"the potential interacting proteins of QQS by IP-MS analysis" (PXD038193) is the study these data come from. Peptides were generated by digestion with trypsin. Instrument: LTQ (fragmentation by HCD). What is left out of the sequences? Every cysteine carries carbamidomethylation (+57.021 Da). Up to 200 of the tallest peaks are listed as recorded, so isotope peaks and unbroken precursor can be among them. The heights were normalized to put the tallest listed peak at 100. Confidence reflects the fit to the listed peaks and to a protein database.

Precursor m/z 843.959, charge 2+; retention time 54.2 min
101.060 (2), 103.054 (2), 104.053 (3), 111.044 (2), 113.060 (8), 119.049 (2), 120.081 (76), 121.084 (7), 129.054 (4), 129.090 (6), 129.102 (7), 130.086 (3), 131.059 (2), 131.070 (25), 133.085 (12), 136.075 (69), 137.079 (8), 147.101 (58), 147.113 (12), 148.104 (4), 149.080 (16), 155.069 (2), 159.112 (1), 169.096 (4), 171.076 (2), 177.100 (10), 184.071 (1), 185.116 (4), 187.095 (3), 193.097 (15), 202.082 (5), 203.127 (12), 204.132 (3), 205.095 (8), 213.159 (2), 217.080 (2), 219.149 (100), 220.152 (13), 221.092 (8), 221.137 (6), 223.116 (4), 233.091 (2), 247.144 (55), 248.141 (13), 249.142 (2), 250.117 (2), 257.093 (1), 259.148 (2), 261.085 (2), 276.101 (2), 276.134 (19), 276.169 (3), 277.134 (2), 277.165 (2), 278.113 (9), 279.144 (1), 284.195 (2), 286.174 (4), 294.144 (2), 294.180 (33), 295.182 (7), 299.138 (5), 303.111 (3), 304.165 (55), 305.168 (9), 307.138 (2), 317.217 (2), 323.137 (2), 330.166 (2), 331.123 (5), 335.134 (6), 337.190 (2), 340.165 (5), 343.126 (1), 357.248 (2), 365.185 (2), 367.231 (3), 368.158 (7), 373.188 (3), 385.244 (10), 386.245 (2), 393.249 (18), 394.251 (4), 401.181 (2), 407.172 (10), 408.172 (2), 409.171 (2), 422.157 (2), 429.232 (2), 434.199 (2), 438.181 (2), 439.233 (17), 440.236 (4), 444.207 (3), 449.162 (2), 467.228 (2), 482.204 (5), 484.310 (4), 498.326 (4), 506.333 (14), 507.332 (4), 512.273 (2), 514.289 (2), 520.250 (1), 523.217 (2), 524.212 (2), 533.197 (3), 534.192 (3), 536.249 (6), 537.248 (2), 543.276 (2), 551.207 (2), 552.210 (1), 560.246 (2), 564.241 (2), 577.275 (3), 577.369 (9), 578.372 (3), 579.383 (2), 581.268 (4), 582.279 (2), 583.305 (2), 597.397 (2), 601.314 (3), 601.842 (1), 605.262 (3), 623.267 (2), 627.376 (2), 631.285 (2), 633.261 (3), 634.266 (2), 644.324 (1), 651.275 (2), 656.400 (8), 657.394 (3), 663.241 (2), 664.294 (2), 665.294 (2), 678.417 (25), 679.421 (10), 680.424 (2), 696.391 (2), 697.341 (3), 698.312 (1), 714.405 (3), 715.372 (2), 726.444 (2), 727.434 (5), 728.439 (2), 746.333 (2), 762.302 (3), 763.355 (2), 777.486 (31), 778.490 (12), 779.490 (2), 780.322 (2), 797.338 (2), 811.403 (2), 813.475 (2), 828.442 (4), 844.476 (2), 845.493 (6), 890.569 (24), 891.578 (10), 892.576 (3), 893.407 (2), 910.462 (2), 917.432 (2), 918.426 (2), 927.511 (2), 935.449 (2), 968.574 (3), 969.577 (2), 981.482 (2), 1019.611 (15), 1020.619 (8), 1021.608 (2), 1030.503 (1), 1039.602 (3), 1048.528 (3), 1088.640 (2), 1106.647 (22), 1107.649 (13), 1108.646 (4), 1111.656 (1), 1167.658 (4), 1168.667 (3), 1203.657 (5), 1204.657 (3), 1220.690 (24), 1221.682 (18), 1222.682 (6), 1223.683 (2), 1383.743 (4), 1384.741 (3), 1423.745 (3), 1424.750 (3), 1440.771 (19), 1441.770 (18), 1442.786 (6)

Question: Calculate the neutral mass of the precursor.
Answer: First m/z − 1.00728, then × 2: 1685.903 Da.

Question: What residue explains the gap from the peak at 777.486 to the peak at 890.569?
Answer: The difference is 113.083, which corresponds to leucine or isoleucine (L/I), residue mass 113.084.

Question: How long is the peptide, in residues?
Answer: Residues: 15.

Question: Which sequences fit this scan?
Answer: VFGYNSEIVTALVFK - 99%

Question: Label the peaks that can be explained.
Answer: 120.081 -> immonium F, 121.084 -> immonium F M+1, 129.102 -> y1-H2O, 130.086 -> y1-NH3, 136.075 -> immonium Y, 137.079 -> immonium Y M+1, 147.113 -> y1, 177.100 -> FG-CO internal, 184.071 -> NS-H2O internal, 193.097 -> GY-CO internal, 202.082 -> NS internal, 205.095 -> FG internal, 213.159 -> IV internal, 217.080 -> SE internal, 219.149 -> a2, 220.152 -> a2 M+1, 221.092 -> GY internal, 247.144 -> b2, 250.117 -> YN-CO internal, 276.169 -> a3, 278.113 -> YN internal, 284.195 -> ALV internal, 286.174 -> TAL internal, 294.180 -> y2, 295.182 -> y2 M+1, 304.165 -> b3, 305.168 -> b3 M+1, 330.166 -> SEI internal, 331.123 -> NSE internal, 335.134 -> GYN internal, 368.158 -> FGY internal, 385.244 -> IVTA internal, 386.245 -> IVTA internal M+1, 393.249 -> y3, 394.251 -> y3 M+1, 429.232 -> SEIV internal, 439.233 -> a4, 440.236 -> a4 M+1, 444.207 -> NSEI internal, 467.228 -> b4, 482.204 -> FGYN internal, 506.333 -> y4, 507.332 -> y4 M+1, 564.241 -> b5-NH3, 577.369 -> y5, 578.372 -> y5 M+1, 581.268 -> b5, 601.842 -> y11-H2O²⁺, 651.275 -> b6-NH3, 678.417 -> y6, 679.421 -> y6 M+1, 680.424 -> y6 M+2, 777.486 -> y7, 778.490 -> y7 M+1, 779.490 -> y7 M+2, 780.322 -> b7-NH3, 797.338 -> b7, 890.569 -> y8, 891.578 -> y8 M+1, 892.576 -> y8 M+2, 893.407 -> b8-NH3, 1019.611 -> y9, 1020.619 -> y9 M+1, 1088.640 -> y10-H2O, 1106.647 -> y10, 1107.649 -> y10 M+1, 1108.646 -> y10 M+2, 1203.657 -> y11-NH3, 1204.657 -> y11-NH3 M+1, 1220.690 -> y11, 1383.743 -> y12, 1384.741 -> y12 M+1, 1423.745 -> y13-NH3, 1424.750 -> y13-NH3 M+1, 1440.771 -> y13, 1441.770 -> y13 M+1, 1442.786 -> y13 M+2